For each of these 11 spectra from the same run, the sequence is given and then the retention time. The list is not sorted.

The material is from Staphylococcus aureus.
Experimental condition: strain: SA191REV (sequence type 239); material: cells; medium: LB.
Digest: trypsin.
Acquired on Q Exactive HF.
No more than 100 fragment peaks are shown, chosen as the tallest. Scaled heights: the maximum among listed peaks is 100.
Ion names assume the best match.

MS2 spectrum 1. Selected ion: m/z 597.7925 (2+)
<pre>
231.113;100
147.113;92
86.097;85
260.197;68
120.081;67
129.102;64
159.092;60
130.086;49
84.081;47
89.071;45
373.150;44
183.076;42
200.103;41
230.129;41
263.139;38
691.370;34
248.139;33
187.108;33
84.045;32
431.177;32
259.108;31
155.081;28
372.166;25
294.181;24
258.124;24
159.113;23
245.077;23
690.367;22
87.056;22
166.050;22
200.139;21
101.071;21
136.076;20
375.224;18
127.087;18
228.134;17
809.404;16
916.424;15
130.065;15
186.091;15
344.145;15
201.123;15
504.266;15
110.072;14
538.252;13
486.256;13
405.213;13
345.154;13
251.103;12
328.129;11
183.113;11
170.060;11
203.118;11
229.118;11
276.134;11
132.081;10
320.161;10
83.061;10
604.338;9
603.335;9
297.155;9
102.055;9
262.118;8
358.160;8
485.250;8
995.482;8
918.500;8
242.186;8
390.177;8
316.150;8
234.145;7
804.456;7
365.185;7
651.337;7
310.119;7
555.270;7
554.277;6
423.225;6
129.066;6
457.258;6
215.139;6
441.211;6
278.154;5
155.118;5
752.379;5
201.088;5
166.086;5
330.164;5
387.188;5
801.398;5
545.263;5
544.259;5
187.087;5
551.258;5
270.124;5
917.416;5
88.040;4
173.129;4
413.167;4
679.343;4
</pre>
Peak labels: y1 147.113 | y2 294.181 | y3 423.225 | y4 538.252 | y5 651.337 | y6 752.379 | y7 809.404 | y8 995.482 | b2 200.103 | b5 544.259 | y1-H2O 129.102 | y1-NH3 130.086 | y3-H2O 405.213 | b2-NH3 183.076 | internal TLD 330.164 | internal WGT 345.154 | internal LDE 358.160 | internal QWG 372.166 | internal GTLD 387.188 | imm E-H2O 84.045 | imm K-NH3 84.081 | imm L/I 86.097 | imm D 88.040 | imm Q 101.071 | imm E 102.055 | imm F 120.081 | imm W 159.092
Shortlist:
  AQWGTLDEFK (0.99)
Probable second peptide in the scan: QFNISVEDIK (2+, m/z 596.81): y2 260.197 | b2 276.134 | y3 375.224 | b3 390.177 | y4 504.266 | y5 603.335 | y6 690.367
Eluted at 75.6 min

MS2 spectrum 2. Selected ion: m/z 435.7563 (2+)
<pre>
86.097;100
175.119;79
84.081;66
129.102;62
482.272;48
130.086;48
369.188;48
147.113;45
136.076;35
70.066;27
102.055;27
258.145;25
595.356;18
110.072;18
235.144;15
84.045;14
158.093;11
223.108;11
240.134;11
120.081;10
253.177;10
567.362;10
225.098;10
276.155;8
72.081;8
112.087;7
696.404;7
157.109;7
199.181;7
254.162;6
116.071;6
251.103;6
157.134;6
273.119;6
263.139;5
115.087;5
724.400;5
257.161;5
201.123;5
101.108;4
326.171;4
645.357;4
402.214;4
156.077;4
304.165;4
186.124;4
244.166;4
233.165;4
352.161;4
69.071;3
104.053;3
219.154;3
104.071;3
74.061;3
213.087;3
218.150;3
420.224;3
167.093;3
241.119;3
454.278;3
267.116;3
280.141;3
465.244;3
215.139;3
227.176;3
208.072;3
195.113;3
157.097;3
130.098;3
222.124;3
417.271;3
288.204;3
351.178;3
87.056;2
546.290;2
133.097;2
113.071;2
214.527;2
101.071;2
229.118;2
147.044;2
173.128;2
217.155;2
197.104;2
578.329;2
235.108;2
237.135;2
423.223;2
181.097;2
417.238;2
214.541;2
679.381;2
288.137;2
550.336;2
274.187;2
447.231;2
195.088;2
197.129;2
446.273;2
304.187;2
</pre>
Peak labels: y1 147.113 | y2 276.155 | b2 254.162 | b3 369.188 | b4 482.272 | b5 595.356 | b6 724.400 | y1-H2O 129.102 | y1-NH3 130.086 | y2-H2O 258.145 | b2-NH3 237.135 | b3-H2O 351.178 | b3-NH3 352.161 | b4-NH3 465.244 | b5-NH3 578.329 | a4 454.278 | a5 567.362 | a6 696.404 | internal PDL 326.171 | imm P 70.066 | imm E-H2O 84.045 | imm K-NH3 84.081 | imm L/I 86.097 | imm K 101.108 | imm E 102.055 | imm R-NH3 112.087
Shortlist:
  RPDLIEK (0.90)
Eluted at 38.9 min

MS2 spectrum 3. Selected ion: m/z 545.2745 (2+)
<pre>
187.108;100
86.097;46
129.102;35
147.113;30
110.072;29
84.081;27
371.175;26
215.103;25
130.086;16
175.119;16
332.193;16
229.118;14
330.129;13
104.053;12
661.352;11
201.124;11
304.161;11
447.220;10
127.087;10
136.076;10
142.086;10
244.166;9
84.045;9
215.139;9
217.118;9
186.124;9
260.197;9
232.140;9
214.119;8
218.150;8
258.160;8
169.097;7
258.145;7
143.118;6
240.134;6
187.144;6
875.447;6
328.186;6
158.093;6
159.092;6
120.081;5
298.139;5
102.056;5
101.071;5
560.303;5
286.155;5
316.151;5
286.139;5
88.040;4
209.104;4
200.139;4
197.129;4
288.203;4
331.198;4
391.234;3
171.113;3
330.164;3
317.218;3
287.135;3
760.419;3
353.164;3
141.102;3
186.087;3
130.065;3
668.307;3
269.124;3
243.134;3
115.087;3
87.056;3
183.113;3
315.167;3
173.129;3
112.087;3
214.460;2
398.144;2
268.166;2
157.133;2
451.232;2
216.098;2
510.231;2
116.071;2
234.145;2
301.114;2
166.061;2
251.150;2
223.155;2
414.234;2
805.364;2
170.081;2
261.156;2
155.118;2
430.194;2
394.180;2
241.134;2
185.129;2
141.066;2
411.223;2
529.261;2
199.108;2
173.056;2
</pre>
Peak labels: y1 147.113 | y3 332.193 | y4 447.220 | y5 560.303 | y6 661.352 | y7 760.419 | y8 875.447 | b2 215.103 | b3 330.129 | y1-H2O 129.102 | y1-NH3 130.086 | y2-NH3 258.145 | y3-NH3 315.167 | y4-NH3 430.194 | a1 88.040 | a2 187.108 | internal IDG 286.139 | internal DVT-H2O 298.139 | internal DGQ 301.114 | internal DVT 316.151 | internal TID 330.164 | imm Q-NH3 84.045 | imm K-NH3 84.081 | imm L/I 86.097 | imm Q 101.071
Shortlist:
  DVDVTIDGQK (0.99)
Eluted at 54.2 min

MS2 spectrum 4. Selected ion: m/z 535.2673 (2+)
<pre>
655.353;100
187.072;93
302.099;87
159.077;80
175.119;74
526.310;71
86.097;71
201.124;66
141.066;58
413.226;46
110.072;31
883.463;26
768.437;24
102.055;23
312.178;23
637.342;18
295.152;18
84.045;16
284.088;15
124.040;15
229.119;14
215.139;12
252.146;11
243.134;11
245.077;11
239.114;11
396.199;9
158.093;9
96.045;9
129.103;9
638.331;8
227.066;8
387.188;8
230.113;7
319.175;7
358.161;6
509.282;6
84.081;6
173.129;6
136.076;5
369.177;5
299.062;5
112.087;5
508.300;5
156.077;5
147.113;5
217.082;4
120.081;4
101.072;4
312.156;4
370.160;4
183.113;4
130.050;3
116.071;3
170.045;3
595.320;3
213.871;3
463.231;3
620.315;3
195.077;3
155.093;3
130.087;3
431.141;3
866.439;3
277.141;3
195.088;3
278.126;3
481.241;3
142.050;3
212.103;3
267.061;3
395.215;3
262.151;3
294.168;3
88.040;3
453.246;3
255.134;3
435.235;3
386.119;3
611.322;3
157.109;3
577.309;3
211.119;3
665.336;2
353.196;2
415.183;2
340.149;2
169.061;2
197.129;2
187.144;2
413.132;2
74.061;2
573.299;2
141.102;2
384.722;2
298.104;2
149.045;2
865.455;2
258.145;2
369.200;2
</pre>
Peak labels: y1 175.119 | y2 312.178 | y3 413.226 | y4 526.310 | y5 655.353 | y6 768.437 | y6(2+) 384.722 | y7 883.463 | b2 187.072 | b3 302.099 | b4 415.183 | y1-H2O 157.109 | y1-NH3 158.093 | y2-H2O 294.168 | y2-NH3 295.152 | y3-H2O 395.215 | y3-NH3 396.199 | y4-H2O 508.300 | y4-NH3 509.282 | y5-H2O 637.342 | y5-NH3 638.331 | y5-H2O(2+) 319.175 | y7-H2O 865.455 | y7-NH3 866.439 | b2-H2O 169.061 | b3-H2O 284.088 | a2 159.077 | a4 387.188 | internal LT-CO 187.144 | internal LT-H2O 197.129 | internal DI-CO 201.124 | internal TH-CO 211.119 | internal LT 215.139 | internal ED-CO 217.082 | internal ED-H2O 227.066 | internal DI 229.119 | internal TH 239.114 | internal IE 243.134 | internal ED 245.077 | internal EDI-H2O 340.149 | internal EDI 358.161 | internal ELTH 481.241 | imm T 74.061 | imm E-H2O 84.045 | imm L/I 86.097 | imm D 88.040 | imm E 102.055 | imm H 110.072 | imm R-NH3 112.087
Shortlist:
  GEDIELTHR (0.99)
Eluted at 43.7 min

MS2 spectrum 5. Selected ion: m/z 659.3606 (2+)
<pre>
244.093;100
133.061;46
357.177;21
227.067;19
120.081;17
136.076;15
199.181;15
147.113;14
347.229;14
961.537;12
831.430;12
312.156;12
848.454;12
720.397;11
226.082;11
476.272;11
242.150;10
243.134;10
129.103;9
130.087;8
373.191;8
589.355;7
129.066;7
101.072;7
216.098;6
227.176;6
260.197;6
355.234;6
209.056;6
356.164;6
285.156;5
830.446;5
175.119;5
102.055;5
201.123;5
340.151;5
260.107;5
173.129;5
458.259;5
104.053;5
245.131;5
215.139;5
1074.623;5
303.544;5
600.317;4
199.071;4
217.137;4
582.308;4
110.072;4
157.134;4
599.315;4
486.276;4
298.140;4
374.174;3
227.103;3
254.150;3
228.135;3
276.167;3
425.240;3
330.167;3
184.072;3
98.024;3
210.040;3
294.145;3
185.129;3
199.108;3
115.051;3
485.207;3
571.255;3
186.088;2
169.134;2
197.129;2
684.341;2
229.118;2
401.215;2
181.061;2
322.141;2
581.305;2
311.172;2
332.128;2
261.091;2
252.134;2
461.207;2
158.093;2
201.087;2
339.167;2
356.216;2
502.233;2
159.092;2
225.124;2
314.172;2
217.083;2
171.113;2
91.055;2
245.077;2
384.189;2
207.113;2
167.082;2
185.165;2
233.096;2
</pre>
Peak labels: y1 147.113 | y2 260.197 | y3 347.229 | y4 476.272 | y5 589.355 | y6 720.397 | y7 848.454 | y8 961.537 | y9 1074.623 | b2 244.093 | b3 357.177 | y1-H2O 129.103 | y1-NH3 130.087 | y4-H2O 458.259 | y7-H2O 830.446 | y7-NH3 831.430 | b2-H2O 226.082 | b2-NH3 227.067 | b3-H2O 339.167 | b3-NH3 340.151 | a2 216.098 | internal SL-CO 173.129 | internal ES-H2O 199.071 | internal LI-CO 199.181 | internal SL 201.123 | internal LE-CO 215.139 | internal ES 217.083 | internal ML-CO 217.137 | internal LE-H2O 225.124 | internal LI 227.176 | internal QL 242.150 | internal LE 243.134 | internal ML 245.131 | internal QM 260.107 | internal LES-H2O 312.156 | internal LES 330.167 | internal QLI 355.234 | internal MLE-H2O 356.164 | internal IQM 373.191 | internal MLE 374.174 | internal MLES 461.207 | internal LIQM 486.276 | internal QMLE 502.233 | imm Q 101.072 | imm E 102.055 | imm M 104.053
Shortlist:
  DQLIQMLESLK (0.99)
Eluted at 109.2 min

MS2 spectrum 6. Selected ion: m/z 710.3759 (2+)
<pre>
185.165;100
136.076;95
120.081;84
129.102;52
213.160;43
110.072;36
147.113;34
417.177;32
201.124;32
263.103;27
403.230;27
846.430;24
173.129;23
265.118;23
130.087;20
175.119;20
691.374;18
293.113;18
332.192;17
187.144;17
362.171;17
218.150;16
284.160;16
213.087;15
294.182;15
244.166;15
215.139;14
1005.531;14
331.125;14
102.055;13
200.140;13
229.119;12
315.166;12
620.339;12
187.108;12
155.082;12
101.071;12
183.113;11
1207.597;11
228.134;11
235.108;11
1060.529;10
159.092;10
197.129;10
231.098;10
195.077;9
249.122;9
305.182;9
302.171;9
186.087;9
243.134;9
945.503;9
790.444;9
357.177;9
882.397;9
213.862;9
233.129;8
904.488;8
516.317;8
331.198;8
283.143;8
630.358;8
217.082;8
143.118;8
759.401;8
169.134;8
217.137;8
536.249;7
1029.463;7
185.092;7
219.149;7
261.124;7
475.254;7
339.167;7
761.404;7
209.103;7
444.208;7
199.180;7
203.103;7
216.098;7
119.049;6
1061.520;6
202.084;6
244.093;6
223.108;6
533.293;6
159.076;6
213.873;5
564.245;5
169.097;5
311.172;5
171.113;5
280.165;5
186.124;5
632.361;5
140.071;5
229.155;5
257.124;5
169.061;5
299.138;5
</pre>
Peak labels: y1 147.113 | y2 218.150 | y3 332.192 | y4 403.230 | y5 516.317 | y6 630.358 | y7 759.401 | y8 846.430 | y9 945.503 | y10 1060.529 | y11 1207.597 | b2 213.160 | b4 475.254 | y1-H2O 129.102 | y1-NH3 130.087 | y2-H2O 200.140 | y2-NH3 201.124 | y3-NH3 315.166 | a2 185.165 | internal ANA 257.124 | internal SEN 331.125 | internal ENI-H2O 339.167 | internal ENI 357.177 | internal VFD 362.171 | internal SENI 444.208 | imm E 102.055 | imm F 120.081
Shortlist:
  IVFDVSENIANAK (0.99)
Eluted at 78.1 min

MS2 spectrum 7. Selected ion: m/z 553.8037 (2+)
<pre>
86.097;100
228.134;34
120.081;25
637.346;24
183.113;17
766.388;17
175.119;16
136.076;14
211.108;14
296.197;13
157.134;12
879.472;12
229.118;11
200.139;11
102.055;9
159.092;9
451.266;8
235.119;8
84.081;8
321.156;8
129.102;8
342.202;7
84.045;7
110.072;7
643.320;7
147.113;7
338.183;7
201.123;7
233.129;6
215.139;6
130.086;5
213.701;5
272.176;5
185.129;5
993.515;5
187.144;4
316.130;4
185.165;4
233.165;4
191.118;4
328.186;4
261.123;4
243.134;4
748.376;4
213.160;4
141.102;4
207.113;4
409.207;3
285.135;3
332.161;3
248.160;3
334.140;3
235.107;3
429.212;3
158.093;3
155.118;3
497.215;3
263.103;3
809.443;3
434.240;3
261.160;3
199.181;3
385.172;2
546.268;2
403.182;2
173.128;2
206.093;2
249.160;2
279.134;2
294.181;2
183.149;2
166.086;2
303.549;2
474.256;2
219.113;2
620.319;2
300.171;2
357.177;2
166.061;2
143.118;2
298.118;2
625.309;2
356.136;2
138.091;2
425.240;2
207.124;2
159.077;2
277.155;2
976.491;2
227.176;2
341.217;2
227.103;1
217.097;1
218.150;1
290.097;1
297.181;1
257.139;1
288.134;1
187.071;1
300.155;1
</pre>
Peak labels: y1 175.119 | y2 338.183 | y3 451.266 | y4 637.346 | y5 766.388 | y6 879.472 | y7 993.515 | b2 228.134 | b3 341.217 | y1-NH3 158.093 | y2-NH3 321.156 | y3-NH3 434.240 | y4-NH3 620.319 | y5-H2O 748.376 | y7-NH3 976.491 | b2-NH3 211.108 | a2 200.139 | internal IE-CO 215.139 | internal IE 243.134 | internal IY-CO 249.160 | internal WI-CO 272.176 | internal IY 277.155 | internal EW-CO 288.134 | internal EW-H2O 298.118 | internal WI 300.171 | internal EW 316.130 | internal NIE 357.177 | internal IEW 429.212 | imm E-H2O 84.045 | imm L/I 86.097 | imm E 102.055 | imm Y 136.076 | imm W 159.092
Shortlist:
  LNIEWIYR (0.99)
Eluted at 89.7 min

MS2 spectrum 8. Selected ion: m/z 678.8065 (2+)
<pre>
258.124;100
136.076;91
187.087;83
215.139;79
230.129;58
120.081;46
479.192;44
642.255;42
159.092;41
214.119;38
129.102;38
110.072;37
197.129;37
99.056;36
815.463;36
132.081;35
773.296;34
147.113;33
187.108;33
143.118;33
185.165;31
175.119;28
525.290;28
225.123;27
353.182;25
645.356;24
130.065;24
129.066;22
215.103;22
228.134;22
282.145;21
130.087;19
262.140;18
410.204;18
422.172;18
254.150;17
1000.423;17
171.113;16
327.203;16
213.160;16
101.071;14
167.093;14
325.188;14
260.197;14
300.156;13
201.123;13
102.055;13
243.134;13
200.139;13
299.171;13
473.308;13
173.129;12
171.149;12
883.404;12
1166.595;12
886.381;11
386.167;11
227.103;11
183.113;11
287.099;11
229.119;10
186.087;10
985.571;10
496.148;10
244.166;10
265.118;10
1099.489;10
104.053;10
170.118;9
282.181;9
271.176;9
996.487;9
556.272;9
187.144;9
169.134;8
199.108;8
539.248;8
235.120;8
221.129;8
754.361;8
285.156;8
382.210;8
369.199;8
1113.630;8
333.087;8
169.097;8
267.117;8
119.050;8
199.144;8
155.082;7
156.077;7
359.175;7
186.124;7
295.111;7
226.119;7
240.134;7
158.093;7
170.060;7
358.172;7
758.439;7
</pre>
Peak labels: y1 147.113 | y2 262.140 | y3 422.172 | y4 479.192 | y5 642.255 | y6 773.296 | y7 886.381 | y8 1000.423 | y9 1099.489 | b2 258.124 | y1-H2O 129.102 | y1-NH3 130.087 | a2 230.129 | internal VNI 327.203 | internal GC(+57.02)D 333.087 | internal NIM 359.175 | internal YGC(+57.02)D 496.148 | imm M 104.053 | imm Y 136.076 | imm W 159.092
Shortlist:
  AWVNIMYGC(+57.02)DK (0.99)
Probable second peptide in the scan: EIGAGIGIGDNVLK (2+, m/z 678.38): b2 243.134 | y2 260.197 | b3 300.156 | y4 473.308 | y6 645.356 | y7 758.439 | y8 815.463 | y10 985.571 | y12 1113.630
Eluted at 80.1 min

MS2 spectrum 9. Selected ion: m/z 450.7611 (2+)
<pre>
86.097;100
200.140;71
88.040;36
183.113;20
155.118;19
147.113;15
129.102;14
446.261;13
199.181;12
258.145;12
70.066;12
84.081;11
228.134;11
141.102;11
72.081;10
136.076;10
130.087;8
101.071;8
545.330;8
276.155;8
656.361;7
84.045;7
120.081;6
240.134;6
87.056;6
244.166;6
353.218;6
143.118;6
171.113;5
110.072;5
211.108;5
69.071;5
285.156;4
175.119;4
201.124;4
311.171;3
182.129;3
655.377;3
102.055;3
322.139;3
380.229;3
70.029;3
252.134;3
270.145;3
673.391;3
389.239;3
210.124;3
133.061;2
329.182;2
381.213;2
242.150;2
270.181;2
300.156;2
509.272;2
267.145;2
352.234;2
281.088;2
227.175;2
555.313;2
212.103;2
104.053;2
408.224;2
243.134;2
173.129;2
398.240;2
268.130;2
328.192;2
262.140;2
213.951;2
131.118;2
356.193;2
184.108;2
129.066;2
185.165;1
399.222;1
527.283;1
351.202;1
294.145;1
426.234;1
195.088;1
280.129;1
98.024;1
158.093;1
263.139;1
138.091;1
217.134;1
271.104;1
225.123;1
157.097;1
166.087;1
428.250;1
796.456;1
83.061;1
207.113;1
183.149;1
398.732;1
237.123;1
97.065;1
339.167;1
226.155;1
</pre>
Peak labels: y1 147.113 | y6 673.391 | b2 228.134 | b3 285.156 | b4 398.240 | b5 527.283 | y1-H2O 129.102 | y1-NH3 130.087 | y6-H2O 655.377 | y6-NH3 656.361 | y6-H2O(2+) 328.192 | b2-H2O 210.124 | b2-NH3 211.108 | b3-H2O 267.145 | b3-NH3 268.130 | b4-H2O 380.229 | b4-NH3 381.213 | b5-H2O 509.272 | a2 200.140 | internal GI-CO 143.118 | internal GI 171.113 | internal IE-H2O 225.123 | internal IE 243.134 | internal GIE 300.156 | imm E-H2O 84.045 | imm K-NH3 84.081 | imm L/I 86.097 | imm N 87.056 | imm E 102.055
Shortlist:
  LNGIENLK (0.90)
Eluted at 52.8 min

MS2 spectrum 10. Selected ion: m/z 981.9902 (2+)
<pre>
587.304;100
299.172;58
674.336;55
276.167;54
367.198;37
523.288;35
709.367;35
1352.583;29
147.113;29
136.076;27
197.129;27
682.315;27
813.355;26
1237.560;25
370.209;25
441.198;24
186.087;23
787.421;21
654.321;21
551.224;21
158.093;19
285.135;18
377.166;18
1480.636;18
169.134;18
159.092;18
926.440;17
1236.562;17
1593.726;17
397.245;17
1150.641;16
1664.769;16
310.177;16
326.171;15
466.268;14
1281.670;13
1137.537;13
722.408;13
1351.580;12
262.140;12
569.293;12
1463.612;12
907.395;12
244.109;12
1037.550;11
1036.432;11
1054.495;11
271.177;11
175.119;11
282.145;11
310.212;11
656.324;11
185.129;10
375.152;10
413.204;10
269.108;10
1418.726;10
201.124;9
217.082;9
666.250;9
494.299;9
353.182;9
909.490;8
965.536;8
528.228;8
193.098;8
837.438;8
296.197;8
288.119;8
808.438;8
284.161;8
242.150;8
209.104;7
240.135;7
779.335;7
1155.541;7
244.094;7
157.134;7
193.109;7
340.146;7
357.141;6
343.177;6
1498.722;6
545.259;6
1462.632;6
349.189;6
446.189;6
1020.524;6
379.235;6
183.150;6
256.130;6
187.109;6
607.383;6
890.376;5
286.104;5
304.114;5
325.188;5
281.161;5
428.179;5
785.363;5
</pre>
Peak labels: y1 147.113 | y2 310.177 | y3 367.198 | y4 466.268 | y5 523.288 | y6 709.367 | y7 808.438 | y8 909.490 | y9 1037.550 | y10 1150.641 | y11 1281.670 | y12 1418.726 | b2 187.109 | b6 545.259 | b7 682.315 | b8 813.355 | b9 926.440 | b10 1054.495 | b11 1155.541 | y3-H2O 349.189 | y9-NH3 1020.524 | b3-H2O 256.130 | b11-H2O 1137.537 | a7 654.321 | a8 785.363 | internal SSE-H2O 286.104 | internal SEA 288.119 | internal SSE 304.114 | internal AHM 340.146 | internal VWG 343.177 | internal SSEA 375.152 | imm Y 136.076 | imm W 159.092
Shortlist:
  VSSEAAHMIQTVWGVGYK (0.99)
Eluted at 87.5 min

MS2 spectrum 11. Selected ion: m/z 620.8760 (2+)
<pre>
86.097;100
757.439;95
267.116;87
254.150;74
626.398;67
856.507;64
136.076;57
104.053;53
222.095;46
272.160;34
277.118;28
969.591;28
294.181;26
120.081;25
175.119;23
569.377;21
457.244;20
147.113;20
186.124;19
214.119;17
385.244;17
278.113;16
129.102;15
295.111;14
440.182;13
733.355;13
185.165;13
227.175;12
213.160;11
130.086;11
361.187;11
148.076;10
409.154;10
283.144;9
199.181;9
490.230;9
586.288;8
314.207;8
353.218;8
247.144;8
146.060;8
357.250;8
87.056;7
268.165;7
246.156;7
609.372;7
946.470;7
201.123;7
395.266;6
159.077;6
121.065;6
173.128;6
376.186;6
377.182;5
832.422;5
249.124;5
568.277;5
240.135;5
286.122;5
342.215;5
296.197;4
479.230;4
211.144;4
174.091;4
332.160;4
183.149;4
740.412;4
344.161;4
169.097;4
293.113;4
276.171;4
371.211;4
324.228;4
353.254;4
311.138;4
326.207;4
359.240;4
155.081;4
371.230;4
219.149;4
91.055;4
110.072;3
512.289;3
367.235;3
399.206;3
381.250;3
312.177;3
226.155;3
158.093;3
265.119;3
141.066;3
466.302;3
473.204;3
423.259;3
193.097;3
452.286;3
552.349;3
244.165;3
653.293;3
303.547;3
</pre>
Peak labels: y1 175.119 | y2 246.156 | y3 359.240 | y5 569.377 | y6 626.398 | y7 757.439 | y8 856.507 | y9 969.591 | b2 159.077 | b3 272.160 | b4 385.244 | y1-NH3 158.093 | y3-NH3 342.215 | y5-NH3 552.349 | y6-NH3 609.372 | y7-NH3 740.412 | b2-H2O 141.066 | b3-H2O 254.150 | b4-H2O 367.235 | b5-H2O 466.302 | a3 244.165 | a4 357.250 | internal GP 155.081 | internal SI-CO 173.128 | internal PL-CO 183.149 | internal LV-CO 185.165 | internal IL-CO 199.181 | internal SI 201.123 | internal PL 211.144 | internal LV 213.160 | internal IL 227.175 | internal GPL 268.165 | internal MGP 286.122 | internal SIL-H2O 296.197 | internal SIL 314.207 | internal PLL 324.228 | internal GPLL 381.250 | internal PLLA 395.266 | internal MGPL 399.206 | imm L/I 86.097 | imm M 104.053
Shortlist:
  ASILVMGPLLAR (0.99)
Probable second peptide in the scan: MYNVFEYFK (2+, m/z 620.79): y1 147.113 | y2 294.181 | b2 295.111 | b3 409.154 | y3 457.244 | y4 586.288 | y5 733.355 | y6 832.422 | y7 946.470
Eluted at 99.7 min